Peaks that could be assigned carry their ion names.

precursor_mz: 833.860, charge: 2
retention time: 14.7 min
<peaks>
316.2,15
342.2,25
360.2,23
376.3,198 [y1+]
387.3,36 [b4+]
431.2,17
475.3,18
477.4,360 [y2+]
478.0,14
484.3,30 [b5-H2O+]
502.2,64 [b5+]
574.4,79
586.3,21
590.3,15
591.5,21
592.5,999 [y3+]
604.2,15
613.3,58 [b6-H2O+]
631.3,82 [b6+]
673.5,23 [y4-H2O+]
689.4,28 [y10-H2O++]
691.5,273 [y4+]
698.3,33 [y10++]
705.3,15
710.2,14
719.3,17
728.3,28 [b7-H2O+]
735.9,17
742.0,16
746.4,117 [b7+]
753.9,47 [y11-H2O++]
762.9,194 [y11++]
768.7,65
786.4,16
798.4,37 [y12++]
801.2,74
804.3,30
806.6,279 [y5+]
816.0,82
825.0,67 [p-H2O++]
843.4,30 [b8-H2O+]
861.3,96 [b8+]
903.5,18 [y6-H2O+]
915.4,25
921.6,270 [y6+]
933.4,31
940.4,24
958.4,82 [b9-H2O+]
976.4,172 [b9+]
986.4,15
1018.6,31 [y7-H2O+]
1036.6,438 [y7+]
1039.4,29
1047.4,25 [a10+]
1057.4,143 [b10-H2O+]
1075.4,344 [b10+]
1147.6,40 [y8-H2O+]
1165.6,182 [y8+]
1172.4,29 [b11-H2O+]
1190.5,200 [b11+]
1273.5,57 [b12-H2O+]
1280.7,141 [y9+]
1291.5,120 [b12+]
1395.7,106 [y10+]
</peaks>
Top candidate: AAEDDEDDDVDTK[+229.1629]
Confidence: very high
Modified residues: a TMT 6/10/11-plex tag on K13
Elemental formula: C63[13C]4H104N15[15N]O33
Calculated mass: 1665.7056 Da
Share of listed intensity explained: 88%
From protein: Prothymosin alpha (PTMA, P06454)
Measured neutral mass: 1665.705 Da

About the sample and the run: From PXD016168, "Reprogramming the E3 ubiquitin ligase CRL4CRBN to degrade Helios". Species of origin: Homo sapiens. Recorded for this sample: run type: fraction series; strain: Jurkat; material: cells; health: T-cell acute lymphoblastic leukemia cell line; time: 4 hours; tmt channels: vehicle (DMSO) x3, ALV1 1 µM, ALV2 1 µM; fraction: 23. Proteolysis was carried out with trypsin. Fragmentation: CID; instrument: Orbitrap Fusion Lumos. Low-resolution MS/MS; allow 0.5 m/z on fragment masses.